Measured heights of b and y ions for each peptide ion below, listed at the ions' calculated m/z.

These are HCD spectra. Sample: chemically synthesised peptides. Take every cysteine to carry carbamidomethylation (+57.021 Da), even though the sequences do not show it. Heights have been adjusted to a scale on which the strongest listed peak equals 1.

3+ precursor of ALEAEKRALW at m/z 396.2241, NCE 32
185.128   0.310 "b2"
205.097   1.000 "y1"
314.171   0.080 "b3"
318.181   0.120 "y2"
337.211   0.190 "y5^2+"
399.727   0.210 "b7^2+"
401.732   0.180 "y6^2+"
437.251   0.680 "y7^2+"
501.772   0.610 "y8^2+"
545.319   0.490 "y4"
558.314   0.310 "y9^2+"
673.414   0.680 "y5"
798.447   0.410 "b7"
802.457   0.640 "y6"
873.494   0.840 "y7"
1002.537   0.240 "y8"

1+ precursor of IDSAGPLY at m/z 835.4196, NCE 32
182.081   0.030 "y1"
229.118   0.070 "b2"
295.165   0.250 "y2"
316.150   0.130 "b3"
392.218   1.000 "y3"
444.209   0.070 "b5"
449.239   0.530 "y4"
520.277   0.040 "y5"
541.262   0.210 "b6"
607.309   0.050 "y6"
654.346   0.070 "b7"

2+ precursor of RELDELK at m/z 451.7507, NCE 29
147.113   0.410 "y1"
260.197   0.320 "y2"
286.151   0.020 "b2"
389.239   0.070 "y3"
399.235   0.030 "b3"
514.262   0.490 "b4"
617.350   0.010 "y5"
643.305   1.000 "b5"
746.393   0.010 "y6"
756.389   0.310 "b6"

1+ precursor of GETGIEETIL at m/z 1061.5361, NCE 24
345.140   0.026 "b4"
458.225   0.118 "b5"
475.276   0.026 "y4"
587.267   0.184 "b6"
604.319   0.105 "y5"
716.310   0.342 "b7"
774.424   0.013 "y7"
817.357   0.697 "b8"
875.472   0.079 "y8"
930.441   1.000 "b9"